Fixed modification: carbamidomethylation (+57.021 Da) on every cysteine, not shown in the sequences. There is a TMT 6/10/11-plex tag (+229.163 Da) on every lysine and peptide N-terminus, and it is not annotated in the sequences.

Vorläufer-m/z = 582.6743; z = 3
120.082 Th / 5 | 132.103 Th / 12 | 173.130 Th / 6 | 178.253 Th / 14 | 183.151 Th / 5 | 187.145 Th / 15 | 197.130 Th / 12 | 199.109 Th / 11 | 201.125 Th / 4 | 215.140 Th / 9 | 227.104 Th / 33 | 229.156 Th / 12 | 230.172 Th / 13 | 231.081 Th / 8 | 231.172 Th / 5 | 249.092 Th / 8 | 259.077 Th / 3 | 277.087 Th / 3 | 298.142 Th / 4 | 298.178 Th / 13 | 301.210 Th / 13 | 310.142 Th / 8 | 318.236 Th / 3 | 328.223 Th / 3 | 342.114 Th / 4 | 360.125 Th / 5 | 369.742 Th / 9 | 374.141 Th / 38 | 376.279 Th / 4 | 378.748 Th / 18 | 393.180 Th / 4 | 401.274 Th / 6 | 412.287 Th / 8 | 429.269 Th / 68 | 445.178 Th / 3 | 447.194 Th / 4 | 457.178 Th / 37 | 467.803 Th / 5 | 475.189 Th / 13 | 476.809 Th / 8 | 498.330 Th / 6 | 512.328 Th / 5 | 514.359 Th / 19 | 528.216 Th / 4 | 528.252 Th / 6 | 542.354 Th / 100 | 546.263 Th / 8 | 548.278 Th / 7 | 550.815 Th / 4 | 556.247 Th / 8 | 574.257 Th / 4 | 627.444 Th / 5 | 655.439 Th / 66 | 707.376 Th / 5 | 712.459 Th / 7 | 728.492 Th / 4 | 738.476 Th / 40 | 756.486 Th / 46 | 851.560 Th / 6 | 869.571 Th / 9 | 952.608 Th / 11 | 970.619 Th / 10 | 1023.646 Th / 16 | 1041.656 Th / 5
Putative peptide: AQLLTLTAPEM[Oxidation]TVL [medium, 80%]; or AQLLTLTAP[Oxidation]EMTVL [very low, 15%]
Positional isomers that this scan does not fully resolve.
Organism: Desulfitobacterium hafniense | Neutral mass: 1745.001 Da
Labelled peaks (first sequence): 132.10 is y1; 173.13 is internal-TV-CO; 187.15 is internal-LT-CO; 197.13 is internal-LT-H2O; 199.11 is internal-PE-CO; 201.13 is internal-TV; 215.14 is internal-LT; 227.10 is internal-PE; 230.17 is intact tag; 231.08 is internal-M[Oxidation]T-H2O; 231.17 is y2; 249.09 is internal-M[Oxidation]T; 259.08 is internal-EM[Oxidation]-H2O; 277.09 is internal-EM[Oxidation]; 298.14 is internal-APE; 301.21 is b1; 328.22 is internal-LLT; 374.14 is internal-PEM[Oxidation]; 401.27 is a2; 429.27 is b2; 445.18 is internal-APEM[Oxidation]; 475.19 is internal-PEM[Oxidation]T; 514.36 is a3; 542.35 is b3; 574.26 is internal-PEM[Oxidation]TV; 627.44 is a4; 655.44 is b4; 728.49 is a5; 738.48 is b5-H2O; 756.49 is b5; 851.56 is b6-H2O; 869.57 is b6; 952.61 is b7-H2O; 970.62 is b7; 1023.65 is b8-H2O; 1041.66 is b8

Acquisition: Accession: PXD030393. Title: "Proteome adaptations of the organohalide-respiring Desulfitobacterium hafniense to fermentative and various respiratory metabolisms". Sampled organism(s): Desulfitobacterium hafniense DCB-2. Experimental condition: strain: DCB-2; material: cells; extract: OFF-Gel peptide fraction; fraction: 01. Enzyme used for proteolysis: trypsin. The instrument in this experiment was Orbitrap Fusion Lumos; ions were fragmented by HCD.